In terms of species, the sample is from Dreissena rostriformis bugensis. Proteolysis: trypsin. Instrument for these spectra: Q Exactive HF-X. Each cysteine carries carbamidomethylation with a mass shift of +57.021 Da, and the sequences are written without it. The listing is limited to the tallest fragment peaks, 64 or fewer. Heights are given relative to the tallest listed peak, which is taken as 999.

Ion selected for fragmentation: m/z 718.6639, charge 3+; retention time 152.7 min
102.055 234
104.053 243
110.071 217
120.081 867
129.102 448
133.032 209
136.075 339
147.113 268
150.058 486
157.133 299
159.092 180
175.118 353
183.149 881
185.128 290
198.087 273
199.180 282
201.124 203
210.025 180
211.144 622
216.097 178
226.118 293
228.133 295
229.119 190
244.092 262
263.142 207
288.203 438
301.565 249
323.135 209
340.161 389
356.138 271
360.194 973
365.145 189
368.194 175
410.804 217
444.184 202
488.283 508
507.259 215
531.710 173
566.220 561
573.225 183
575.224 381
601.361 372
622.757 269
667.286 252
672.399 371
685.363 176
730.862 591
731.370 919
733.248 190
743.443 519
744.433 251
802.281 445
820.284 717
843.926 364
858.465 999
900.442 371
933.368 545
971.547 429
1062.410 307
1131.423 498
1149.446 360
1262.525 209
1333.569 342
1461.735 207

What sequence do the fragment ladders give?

In neutral form, the 3+ precursor at m/z 718.6639 has a mass of 2152.970 Da.

Reading the y ions from the C-terminus, with water plus a proton (19.018) as the start:
y1 150.058: +131.040 = M
y2 263.142: +113.084 = L/I
y3 360.194: +97.052 = P
y4 507.259: +147.065 = F
What remains between the final y ion and the whole peptide (MH+)? 1646.72 = an unread stretch

b ladder as read from the N-terminus, with a proton (1.007) as the base:
b(n) 444.184: +443.177 = an unread stretch
b(n) 573.225: +129.041 = E
b(n) 733.248: +160.023 = C(+57.02)
b(n) 820.284: +87.036 = S
b(n) 933.368: +113.084 = L/I
b(n) 1062.410: +129.042 = E
b(n) 1149.446: +87.036 = S
b(n) 1262.525: +113.079 = L/I
b(n) 1333.569: +71.044 = A

Between the cleavages of b 1333.569 and y 507.259, by the precursor mass: 314.16 = a gap, perhaps K + W, or Q + W

So far the sequence reads {443.177}ECSLESLA{314.16}FPLM, with masses in place of the unread parts. Any L could be I.

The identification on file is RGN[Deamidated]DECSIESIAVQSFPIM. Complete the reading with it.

RGN[Deamidated]D accounts for the 443.177 gap (calc. 443.176).
VQS accounts for the 314.16 gap (calc. 314.159).
Its calculated mass is 2152.977 Da, and the precursor gives 2152.970.

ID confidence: fairly confident, 95%
Peaks accounted for: imm(E) 102.055, imm(M) 104.053, imm(F) 120.081, y1 150.058, y2 263.142, y3 360.194, b4 444.184, y4 507.259, b9²⁺ 531.710, b10-H2O²⁺ 566.220, b5 573.225, b10²⁺ 575.224, b11-H2O²⁺ 622.757, b12²⁺ 667.286, b6 733.248, b7-H2O 802.281, b7 820.284, b8 933.368, b9 1062.410, b10-H2O 1131.423, b10 1149.446, b11 1262.525, b12 1333.569